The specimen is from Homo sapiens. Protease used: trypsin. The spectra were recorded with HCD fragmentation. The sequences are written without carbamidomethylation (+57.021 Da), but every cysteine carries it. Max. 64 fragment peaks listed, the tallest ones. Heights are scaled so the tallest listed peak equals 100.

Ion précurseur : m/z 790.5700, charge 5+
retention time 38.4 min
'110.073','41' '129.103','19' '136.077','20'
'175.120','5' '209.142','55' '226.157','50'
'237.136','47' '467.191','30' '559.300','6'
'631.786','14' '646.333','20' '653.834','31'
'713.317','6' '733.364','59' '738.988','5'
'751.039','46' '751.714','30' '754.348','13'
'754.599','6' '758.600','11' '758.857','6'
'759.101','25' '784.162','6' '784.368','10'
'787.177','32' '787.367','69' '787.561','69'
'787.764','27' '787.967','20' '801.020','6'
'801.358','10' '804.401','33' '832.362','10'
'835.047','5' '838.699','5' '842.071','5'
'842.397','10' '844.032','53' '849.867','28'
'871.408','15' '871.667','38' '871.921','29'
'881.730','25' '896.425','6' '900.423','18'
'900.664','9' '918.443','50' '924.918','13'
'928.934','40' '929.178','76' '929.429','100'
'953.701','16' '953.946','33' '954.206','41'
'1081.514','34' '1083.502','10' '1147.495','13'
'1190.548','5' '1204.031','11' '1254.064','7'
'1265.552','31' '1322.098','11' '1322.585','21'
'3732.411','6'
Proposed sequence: HVDDQGRQYYYSADGSRSEWELPKYNASSQQQR (prob. 0.99)
Monoisotopic mass: 3947.7848 Da | Mass error: +7.3 ppm | Share of listed intensity explained: 45% | Bonds covered: 16 of 32 | Protein match: Rho GTPase-activating protein 12 (ARHGAP12, Q8IWW6) | Protein positions: 367-399 | Organism: Homo sapiens | Neutral mass: 3947.814 Da | Residues the ladder does not order: H1-V2, Q5-Y10, S12-D14, G15-E19, P23-K24
Explained peaks:
ion	m/z
H immonium	110.07
Y immonium	136.08
y1	175.12
a2	209.14
internal PK	226.16
b2	237.14
b4	467.19
y4	559.30
b10^2	631.79
y5	646.33
y11^2	653.83
b11^2	713.32
y6	733.36
b19^3	738.99
y19^3	751.04
b20^3	801.02
b20^3 13C	801.36
y7	804.40
y22^3	842.07
b21^3	844.03
b14^2	849.87
b22^3	881.73
y23^3	896.43
y8	918.44
y9	1081.51
b21^2	1265.55
b22^2	1322.10